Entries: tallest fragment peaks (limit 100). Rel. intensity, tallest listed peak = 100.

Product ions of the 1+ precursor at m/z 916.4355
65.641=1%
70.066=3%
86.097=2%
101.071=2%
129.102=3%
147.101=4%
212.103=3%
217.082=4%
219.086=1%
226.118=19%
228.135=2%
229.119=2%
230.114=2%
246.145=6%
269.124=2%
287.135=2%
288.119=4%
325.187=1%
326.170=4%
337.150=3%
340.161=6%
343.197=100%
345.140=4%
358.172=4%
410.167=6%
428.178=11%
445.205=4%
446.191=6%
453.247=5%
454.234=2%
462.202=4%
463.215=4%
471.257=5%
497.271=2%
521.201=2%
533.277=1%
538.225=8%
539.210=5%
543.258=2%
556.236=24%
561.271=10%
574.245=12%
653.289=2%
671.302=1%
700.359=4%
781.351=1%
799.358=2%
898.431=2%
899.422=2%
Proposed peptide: SEAGTQPQV - 98%
Mods: none | Calculated monoisotopic mass: 915.4298 Da | Precursor error: -1.7 ppm | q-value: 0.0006 | Order not fixed by the main ion series: S1-E2
Assigned peaks: 343.197 y3; 556.236 b6-18; 226.118 internal QP; 574.245 b6; 428.178 b5-18; 446.191 b5; 246.145 y2; 453.247 y4-18; 471.257 y4; 345.140 b4; 288.119 b3; 358.172 internal AGTQ; 700.359 y7; 217.082 b2; 70.066 imm(P); 212.103 internal TQ-18; 454.234 y4-17; 228.135 y2-18; 287.135 internal GTQ; 230.114 internal TQ; 898.431 precursor-18; 269.124 internal GTQ-18; 653.289 b7-18; 799.358 b8; 101.071 imm(Q); 671.302 b7; 781.351 b8-18; 325.187 y3-18

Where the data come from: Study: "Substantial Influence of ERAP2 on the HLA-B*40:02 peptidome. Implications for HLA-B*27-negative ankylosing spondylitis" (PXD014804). The biological source of the sample is Homo sapiens. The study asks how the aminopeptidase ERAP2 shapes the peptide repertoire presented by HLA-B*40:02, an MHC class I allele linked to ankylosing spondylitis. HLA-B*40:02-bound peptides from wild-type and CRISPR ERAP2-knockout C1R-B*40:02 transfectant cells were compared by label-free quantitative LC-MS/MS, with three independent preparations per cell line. The sample: strain: HMy2.C1R transfected with HLA-B*40:02; material: B lymphoblastoid cells; extract: HLA class I-bound peptides (W6/32 immunoaffinity, acid elution). The peptides under study were measured in the absence of a protease digestion step. Spectra from Q Exactive, fragmentation method HCD.